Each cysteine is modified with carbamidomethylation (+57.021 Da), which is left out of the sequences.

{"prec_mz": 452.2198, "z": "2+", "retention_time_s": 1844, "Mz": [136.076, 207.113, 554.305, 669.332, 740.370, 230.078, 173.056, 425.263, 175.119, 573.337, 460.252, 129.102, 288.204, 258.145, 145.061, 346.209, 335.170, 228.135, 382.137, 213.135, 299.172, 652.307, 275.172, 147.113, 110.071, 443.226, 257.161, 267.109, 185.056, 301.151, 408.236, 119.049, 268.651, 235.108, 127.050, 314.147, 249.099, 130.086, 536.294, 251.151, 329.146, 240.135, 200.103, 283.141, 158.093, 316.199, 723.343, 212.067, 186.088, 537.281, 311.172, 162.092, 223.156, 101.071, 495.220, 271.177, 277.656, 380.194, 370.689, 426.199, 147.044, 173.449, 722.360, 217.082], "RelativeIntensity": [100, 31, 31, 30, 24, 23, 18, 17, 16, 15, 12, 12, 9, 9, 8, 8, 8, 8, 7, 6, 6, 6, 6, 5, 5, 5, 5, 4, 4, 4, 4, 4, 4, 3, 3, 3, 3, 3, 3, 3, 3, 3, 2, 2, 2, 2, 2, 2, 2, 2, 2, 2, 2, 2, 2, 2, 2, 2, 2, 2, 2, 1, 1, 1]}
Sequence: YADEHIR
Match probability: 99%
Modifications: none
Precursor error: +0.5 ppm
Cleavages seen: 6 of 6
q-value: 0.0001
Observed mass: 902.425 Da
Residues whose order the peaks leave open: none
What each peak is: imm. Y = 136.076, a2 = 207.113, y4 = 554.305, y5 = 669.332, y6 = 740.370, y3 = 425.263, y1 = 175.119, y2 = 288.204, y5^2 = 335.170, DEH internal = 382.137, y5-17 = 652.307, imm. H = 110.071, EH internal = 267.109, y3-17 = 408.236, y4-18^2 = 268.651, b2 = 235.108, EH-18 internal = 249.099, y4-18 = 536.294, HI internal = 251.151, y1-17 = 158.093, y6-17 = 723.343, y4-17 = 537.281, HI-28 internal = 223.156, DEHI internal = 495.220, y2-17 = 271.177, y4^2 = 277.656, EHI internal = 380.194, y6^2 = 370.689, y6-18 = 722.360

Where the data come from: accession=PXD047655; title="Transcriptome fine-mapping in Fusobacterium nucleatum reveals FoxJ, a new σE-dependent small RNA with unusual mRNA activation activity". Organism: Fusobacterium nucleatum subsp. nucleatum ATCC 23726. Recorded for this sample: strain: ATCC 23726; material: cells; genome: NZ_CP028109.1. The digesting enzyme was trypsin. These are HCD spectra acquired on Orbitrap Fusion.